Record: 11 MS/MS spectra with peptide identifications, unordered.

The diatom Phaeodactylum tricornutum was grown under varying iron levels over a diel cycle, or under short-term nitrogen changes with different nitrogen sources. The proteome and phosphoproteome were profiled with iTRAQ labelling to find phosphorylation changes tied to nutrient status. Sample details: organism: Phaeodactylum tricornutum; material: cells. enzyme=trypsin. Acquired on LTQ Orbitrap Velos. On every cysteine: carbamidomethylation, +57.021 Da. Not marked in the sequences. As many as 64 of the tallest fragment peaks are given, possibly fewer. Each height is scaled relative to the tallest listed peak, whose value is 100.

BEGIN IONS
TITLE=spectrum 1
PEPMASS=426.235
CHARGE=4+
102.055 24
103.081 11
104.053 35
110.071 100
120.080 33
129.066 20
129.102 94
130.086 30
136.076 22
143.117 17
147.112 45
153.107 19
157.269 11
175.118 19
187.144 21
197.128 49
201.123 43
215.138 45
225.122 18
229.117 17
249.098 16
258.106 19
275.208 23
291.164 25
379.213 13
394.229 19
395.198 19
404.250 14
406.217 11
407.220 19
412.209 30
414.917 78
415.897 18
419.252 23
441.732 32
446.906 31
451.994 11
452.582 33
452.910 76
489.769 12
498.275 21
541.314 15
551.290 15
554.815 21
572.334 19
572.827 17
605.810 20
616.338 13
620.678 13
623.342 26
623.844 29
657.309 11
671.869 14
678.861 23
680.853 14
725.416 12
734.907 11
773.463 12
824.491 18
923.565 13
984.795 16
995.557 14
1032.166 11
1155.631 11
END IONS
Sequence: VELENGHVVIAHISGK, 99%
Observed mass: 1700.911 Da
Order not shown by the fragments: V1-E2, N5-H7, I10-A11, S14-G15
Fragment matches: [(102.055, "imm(E)"), (110.071, "imm(H)"), (129.102, "y1-H2O"), (130.086, "y1-NH3"), (147.112, "y1"), (201.123, "a2"), (229.117, "b2"), (291.164, "y3"), (404.250, "y4"), (541.314, "y5"), (616.338, "y12²⁺"), (671.869, "y13-H2O²⁺"), (680.853, "y13²⁺"), (725.416, "y7"), (824.491, "y8"), (923.565, "y9")]

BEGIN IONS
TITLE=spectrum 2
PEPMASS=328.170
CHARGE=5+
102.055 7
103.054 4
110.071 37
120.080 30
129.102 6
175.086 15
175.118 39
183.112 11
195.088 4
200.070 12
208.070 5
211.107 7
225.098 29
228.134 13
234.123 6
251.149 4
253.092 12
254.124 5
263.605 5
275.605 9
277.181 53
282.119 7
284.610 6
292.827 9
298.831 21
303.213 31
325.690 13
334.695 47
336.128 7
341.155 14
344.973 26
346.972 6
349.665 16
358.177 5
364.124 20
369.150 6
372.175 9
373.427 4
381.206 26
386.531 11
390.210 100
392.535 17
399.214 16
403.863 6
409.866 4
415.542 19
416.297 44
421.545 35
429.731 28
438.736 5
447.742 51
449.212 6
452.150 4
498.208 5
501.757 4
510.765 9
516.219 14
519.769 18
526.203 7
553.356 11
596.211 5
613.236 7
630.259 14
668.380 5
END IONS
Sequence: LNFSHGSPEDHLKR, 99%
Observed mass: 1635.814 Da
Order not shown by the fragments: L1-N2, G6-S7
Fragment matches: [(102.055, "imm(E)"), (110.071, "imm(H)"), (120.080, "imm(F)"), (175.118, "y1"), (195.088, "int. HG"), (211.107, "b2-NH3"), (225.098, "int. SH"), (228.134, "b2"), (251.149, "int. HL"), (253.092, "int. DH"), (277.181, "y4²⁺"), (282.119, "int. SHG"), (298.831, "y7³⁺"), (303.213, "y2"), (325.690, "y5-H2O²⁺"), (334.695, "y5²⁺"), (358.177, "b3-NH3"), (369.150, "int. SHGS"), (372.175, "b7²⁺"), (390.210, "y6-H2O²⁺"), (392.535, "y10³⁺"), (399.214, "y6²⁺"), (416.297, "y3"), (421.545, "y11³⁺"), (438.736, "y7-H2O²⁺"), (447.742, "y7²⁺"), (510.765, "y9-H2O²⁺"), (519.769, "y9²⁺"), (553.356, "y4"), (668.380, "y5")]

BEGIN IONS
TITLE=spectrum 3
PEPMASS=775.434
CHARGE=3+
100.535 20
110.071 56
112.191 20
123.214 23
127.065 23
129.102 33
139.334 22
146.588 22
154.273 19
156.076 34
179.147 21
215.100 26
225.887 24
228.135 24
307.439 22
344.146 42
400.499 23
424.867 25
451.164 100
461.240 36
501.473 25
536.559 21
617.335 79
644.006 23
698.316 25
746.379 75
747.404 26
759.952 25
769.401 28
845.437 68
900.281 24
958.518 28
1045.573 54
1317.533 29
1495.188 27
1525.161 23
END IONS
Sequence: VDELIAQGLQVISLVEGVTANR, 90%
Observed mass: 2323.280 Da
Order not shown by the fragments: V1-D2, L4-Q7, G8-I12, G17-V18, T19-R22
Fragment matches: [(215.100, "b2"), (344.146, "b3"), (461.240, "y4"), (617.335, "y6"), (746.379, "y7"), (769.401, "b7"), (845.437, "y8"), (958.518, "y9"), (1045.573, "y10")]

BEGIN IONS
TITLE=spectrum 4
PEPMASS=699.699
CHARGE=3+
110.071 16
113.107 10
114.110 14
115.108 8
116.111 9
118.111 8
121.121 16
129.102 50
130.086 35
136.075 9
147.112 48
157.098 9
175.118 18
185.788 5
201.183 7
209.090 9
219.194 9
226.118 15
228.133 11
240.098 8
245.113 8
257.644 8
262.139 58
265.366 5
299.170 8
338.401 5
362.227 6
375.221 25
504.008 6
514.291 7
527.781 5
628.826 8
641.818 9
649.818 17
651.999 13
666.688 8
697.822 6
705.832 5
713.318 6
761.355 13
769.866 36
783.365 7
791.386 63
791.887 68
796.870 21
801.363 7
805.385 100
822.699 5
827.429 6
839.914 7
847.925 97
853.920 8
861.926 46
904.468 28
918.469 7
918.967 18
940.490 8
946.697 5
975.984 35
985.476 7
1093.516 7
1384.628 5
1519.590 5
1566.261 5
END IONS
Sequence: [Acetyl]-SQSYHRPRPAGMAGAILDK, 90%
Observed mass: 2096.075 Da
Order not shown by the fragments: S1-R6, P7-M12, A13-G14
Fragment matches: [(110.071, "imm(H)"), (129.102, "y1-H2O"), (130.086, "y1-NH3"), (136.075, "imm(Y)"), (147.112, "y1"), (226.118, "int. PAG"), (240.098, "b2-H2O"), (245.113, "y2-NH3"), (262.139, "y2"), (375.221, "y3"), (705.832, "b12²⁺"), (761.355, "b14-NH3²⁺"), (769.866, "b14²⁺"), (796.870, "b15-NH3²⁺"), (801.363, "b6"), (805.385, "b15²⁺"), (861.926, "b16²⁺"), (918.469, "b17²⁺"), (975.984, "b18²⁺")]

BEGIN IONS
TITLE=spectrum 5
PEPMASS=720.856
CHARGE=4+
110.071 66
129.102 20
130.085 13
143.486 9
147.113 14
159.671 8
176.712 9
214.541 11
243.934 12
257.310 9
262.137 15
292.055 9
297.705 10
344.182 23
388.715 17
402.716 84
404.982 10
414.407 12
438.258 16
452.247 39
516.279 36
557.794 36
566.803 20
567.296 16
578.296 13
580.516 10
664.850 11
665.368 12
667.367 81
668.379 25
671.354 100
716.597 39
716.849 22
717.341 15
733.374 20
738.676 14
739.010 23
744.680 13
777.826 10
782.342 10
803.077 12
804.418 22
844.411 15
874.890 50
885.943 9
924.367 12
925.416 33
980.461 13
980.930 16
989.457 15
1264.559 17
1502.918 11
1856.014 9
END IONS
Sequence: RPYIHHVQTPVCKDCQQTLEQDK, 90%
Observed mass: 2879.395 Da
Order not shown by the fragments: R1-H5, P10-K13, D14-Q17, T18-Q21
Fragment matches: [(110.071, "imm(H)"), (129.102, "y1-H2O"), (130.085, "y1-NH3"), (147.113, "y1"), (262.137, "y2"), (344.182, "int. TLE"), (402.716, "b6²⁺"), (452.247, "b7²⁺"), (516.279, "b8²⁺"), (557.794, "b9-H2O²⁺"), (566.803, "b9²⁺"), (667.367, "b5"), (716.597, "precursor-NH3⁴⁺"), (716.849, "precursor-NH3⁴⁺ iso1"), (733.374, "y6"), (738.676, "y18³⁺"), (739.010, "y18³⁺ iso1"), (804.418, "b6"), (844.411, "y7-NH3"), (874.890, "y14²⁺"), (925.416, "y15²⁺"), (980.461, "y16-H2O²⁺"), (980.930, "y16-NH3²⁺"), (989.457, "y16²⁺"), (1264.559, "y10")]

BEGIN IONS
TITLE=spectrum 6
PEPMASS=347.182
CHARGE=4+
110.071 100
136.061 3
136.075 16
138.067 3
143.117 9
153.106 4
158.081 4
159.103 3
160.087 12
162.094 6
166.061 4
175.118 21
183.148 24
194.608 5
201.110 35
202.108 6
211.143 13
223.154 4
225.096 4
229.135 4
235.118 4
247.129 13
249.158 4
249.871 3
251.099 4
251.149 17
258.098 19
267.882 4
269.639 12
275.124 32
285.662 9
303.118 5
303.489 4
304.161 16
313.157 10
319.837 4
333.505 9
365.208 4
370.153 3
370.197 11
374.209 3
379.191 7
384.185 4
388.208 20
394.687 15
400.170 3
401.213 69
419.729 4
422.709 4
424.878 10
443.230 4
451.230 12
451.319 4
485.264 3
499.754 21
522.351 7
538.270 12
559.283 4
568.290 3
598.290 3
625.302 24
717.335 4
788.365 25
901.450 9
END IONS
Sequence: LHHPLYSHPER, 99%
Observed mass: 1384.699 Da
Order not shown by the fragments: none
Fragment matches: [(110.071, "imm(H)"), (136.075, "imm(Y)"), (175.118, "y1"), (183.148, "int. PL-CO"), (194.608, "b3²⁺"), (201.110, "y3²⁺"), (211.143, "int. PL"), (223.154, "a2"), (225.096, "int. SH"), (235.118, "int. HP"), (247.129, "int. HH-CO"), (251.149, "b2"), (269.639, "y4²⁺"), (275.124, "int. HH"), (304.161, "y2"), (313.157, "y5²⁺"), (333.505, "y8³⁺"), (370.197, "b3-H2O"), (374.209, "int. PLY"), (379.191, "y9³⁺"), (384.185, "y3-NH3"), (388.208, "b3"), (394.687, "y6²⁺"), (401.213, "y3"), (424.878, "y10³⁺"), (451.230, "y7²⁺"), (485.264, "b4"), (499.754, "y8²⁺"), (538.270, "y4"), (559.283, "y9-H2O²⁺"), (568.290, "y9²⁺"), (625.302, "y5"), (788.365, "y6"), (901.450, "y7")]

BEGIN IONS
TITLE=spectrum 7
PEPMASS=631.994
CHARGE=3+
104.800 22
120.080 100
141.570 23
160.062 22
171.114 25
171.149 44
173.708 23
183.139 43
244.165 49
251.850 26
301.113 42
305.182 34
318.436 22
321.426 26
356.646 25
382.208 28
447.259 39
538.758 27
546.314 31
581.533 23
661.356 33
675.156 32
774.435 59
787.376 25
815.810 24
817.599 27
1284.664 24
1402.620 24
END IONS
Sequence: DANFLGFANAVLDVAAASK, 90%
Observed mass: 1892.960 Da
Order not shown by the fragments: D1-N3, F4-V11, A17-K19
Fragment matches: [(120.080, "imm(F)"), (301.113, "b3"), (305.182, "y3"), (447.259, "y5"), (546.314, "y6"), (661.356, "y7"), (774.435, "y8")]

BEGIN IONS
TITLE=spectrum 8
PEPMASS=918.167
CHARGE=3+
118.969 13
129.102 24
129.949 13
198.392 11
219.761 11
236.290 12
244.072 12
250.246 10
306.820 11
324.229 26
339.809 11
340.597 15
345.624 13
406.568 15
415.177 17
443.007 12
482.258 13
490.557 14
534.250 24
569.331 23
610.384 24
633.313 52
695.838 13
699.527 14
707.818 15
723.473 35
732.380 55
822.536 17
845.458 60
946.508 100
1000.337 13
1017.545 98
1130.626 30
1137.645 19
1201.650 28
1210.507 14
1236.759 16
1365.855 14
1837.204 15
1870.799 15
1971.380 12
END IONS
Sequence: TGKPLLIVAEDVEGEALATLVVNNMR, 90%
Observed mass: 2751.479 Da
Order not shown by the fragments: T1-L6, A9-D11, V12-E15, N23-R26
Fragment matches: [(324.229, "int. PLL"), (415.177, "int. VAED"), (534.250, "y4"), (569.331, "b11²⁺"), (610.384, "b6"), (633.313, "y5"), (723.473, "b7"), (732.380, "y6"), (822.536, "b8"), (845.458, "y7"), (946.508, "y8"), (1017.545, "y9"), (1130.626, "y10"), (1137.645, "b11"), (1201.650, "y11")]

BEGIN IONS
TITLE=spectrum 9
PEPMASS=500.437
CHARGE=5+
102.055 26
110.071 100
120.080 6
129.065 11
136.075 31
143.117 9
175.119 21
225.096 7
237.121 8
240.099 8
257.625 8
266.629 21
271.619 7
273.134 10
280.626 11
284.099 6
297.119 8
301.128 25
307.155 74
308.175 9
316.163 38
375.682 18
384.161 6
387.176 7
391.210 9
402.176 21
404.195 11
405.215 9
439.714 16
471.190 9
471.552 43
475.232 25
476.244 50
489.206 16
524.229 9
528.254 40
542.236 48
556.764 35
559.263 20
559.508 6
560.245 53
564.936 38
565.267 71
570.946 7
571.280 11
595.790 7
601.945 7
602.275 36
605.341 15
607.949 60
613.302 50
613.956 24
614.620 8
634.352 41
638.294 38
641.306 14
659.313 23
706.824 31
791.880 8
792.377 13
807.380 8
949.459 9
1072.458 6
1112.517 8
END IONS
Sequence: TYHSAVEQGIHYYAAGHHATER, 99%
Observed mass: 2497.149 Da
Order not shown by the fragments: T1-H3, G9-I10, A19-E21
Fragment matches: [(102.055, "imm(E)"), (110.071, "imm(H)"), (129.065, "int. AG"), (136.075, "imm(Y)"), (175.119, "y1"), (225.096, "int. HS"), (237.121, "a2"), (271.619, "b5-H2O²⁺"), (273.134, "int. YH-CO"), (280.626, "b5²⁺"), (301.128, "int. YH"), (307.155, "y5²⁺"), (375.682, "y6²⁺"), (384.161, "b3-H2O"), (402.176, "b3"), (404.195, "y7²⁺"), (439.714, "y8²⁺"), (471.552, "y12³⁺"), (475.232, "y9²⁺"), (476.244, "y4"), (489.206, "b4"), (528.254, "y14³⁺"), (542.236, "b5-H2O"), (556.764, "y10²⁺"), (560.245, "b5"), (570.946, "y15³⁺"), (571.280, "y15³⁺ iso1"), (613.302, "y5"), (613.956, "y16³⁺"), (638.294, "y11²⁺"), (641.306, "b6-H2O"), (659.313, "b6"), (706.824, "y12²⁺"), (791.880, "y14²⁺"), (792.377, "y14²⁺ iso1"), (807.380, "y7"), (949.459, "y9"), (1112.517, "y10")]

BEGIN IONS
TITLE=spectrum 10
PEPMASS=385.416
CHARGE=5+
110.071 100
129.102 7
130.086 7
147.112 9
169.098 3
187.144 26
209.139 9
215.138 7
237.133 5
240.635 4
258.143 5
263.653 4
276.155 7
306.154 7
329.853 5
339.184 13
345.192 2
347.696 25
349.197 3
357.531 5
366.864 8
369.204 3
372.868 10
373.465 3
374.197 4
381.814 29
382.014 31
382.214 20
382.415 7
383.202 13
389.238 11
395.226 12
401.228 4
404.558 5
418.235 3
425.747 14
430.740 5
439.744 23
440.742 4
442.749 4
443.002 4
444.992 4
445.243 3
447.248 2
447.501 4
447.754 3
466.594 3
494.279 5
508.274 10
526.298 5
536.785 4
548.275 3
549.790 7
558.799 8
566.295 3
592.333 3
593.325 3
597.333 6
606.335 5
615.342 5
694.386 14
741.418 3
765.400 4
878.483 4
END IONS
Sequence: HVSRPTSLHTIPAHIEK, 99%
Observed mass: 1922.044 Da
Order not shown by the fragments: H1-V2, S3-R4, P5-S7
Fragment matches: [(110.071, "imm(H)"), (129.102, "y1-H2O"), (130.086, "y1-NH3"), (147.112, "y1"), (169.098, "int. PA"), (187.144, "int. TI-CO"), (209.139, "a2"), (215.138, "int. TI"), (237.133, "b2"), (240.635, "b4²⁺"), (258.143, "y2-H2O"), (263.653, "y4²⁺"), (276.155, "y2"), (306.154, "b3-H2O"), (339.184, "b9³⁺"), (347.696, "y6²⁺"), (349.197, "y9³⁺"), (372.868, "b10³⁺"), (374.197, "b7-H2O²⁺"), (381.814, "precursor-H2O⁵⁺"), (382.014, "precursor-NH3⁵⁺"), (382.214, "precursor-NH3⁵⁺ iso1"), (382.415, "precursor-NH3⁵⁺ iso2"), (383.202, "b7²⁺"), (389.238, "y3"), (430.740, "b8-H2O²⁺"), (439.744, "b8²⁺"), (466.594, "b13³⁺"), (508.274, "b9²⁺"), (526.298, "y4"), (549.790, "b10-H2O²⁺"), (558.799, "b10²⁺"), (597.333, "y5"), (606.335, "b11-H2O²⁺"), (615.342, "b11²⁺"), (694.386, "y6"), (765.400, "b7"), (878.483, "b8")]

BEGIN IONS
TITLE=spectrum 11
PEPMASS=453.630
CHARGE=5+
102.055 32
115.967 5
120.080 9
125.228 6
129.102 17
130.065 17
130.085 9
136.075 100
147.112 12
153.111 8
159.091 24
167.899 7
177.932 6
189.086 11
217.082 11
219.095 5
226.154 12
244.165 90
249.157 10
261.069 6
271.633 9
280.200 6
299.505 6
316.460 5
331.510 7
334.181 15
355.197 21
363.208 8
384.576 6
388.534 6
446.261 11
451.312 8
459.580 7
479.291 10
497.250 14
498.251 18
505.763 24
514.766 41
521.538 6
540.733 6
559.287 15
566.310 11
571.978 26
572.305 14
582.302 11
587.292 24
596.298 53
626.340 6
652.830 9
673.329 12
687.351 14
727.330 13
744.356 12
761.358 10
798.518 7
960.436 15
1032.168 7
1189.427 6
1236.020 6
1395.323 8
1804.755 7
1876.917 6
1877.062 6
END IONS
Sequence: GRFHKVDSTYLSEANWEPK, 99%
Observed mass: 2263.114 Da
Order not shown by the fragments: G1-H4, D7-T9, S12-E13, W16-E17
Fragment matches: [(102.055, "imm(E)"), (120.080, "imm(F)"), (129.102, "y1-H2O"), (130.085, "y1-NH3"), (136.075, "imm(Y)"), (147.112, "y1"), (159.091, "imm(W)"), (189.086, "int. ST"), (217.082, "int. SE"), (226.154, "y2-H2O"), (244.165, "y2"), (271.633, "y4-NH3²⁺"), (355.197, "y3-H2O"), (363.208, "b6²⁺"), (498.251, "b4"), (505.763, "b9-H2O²⁺"), (514.766, "b9²⁺"), (559.287, "y4"), (587.292, "b10-H2O²⁺"), (596.298, "b10²⁺"), (626.340, "b5"), (652.830, "b11²⁺"), (673.329, "y5"), (687.351, "b12-H2O²⁺"), (727.330, "y6-NH3"), (744.356, "y6"), (761.358, "y13-H2O²⁺"), (960.436, "y8")]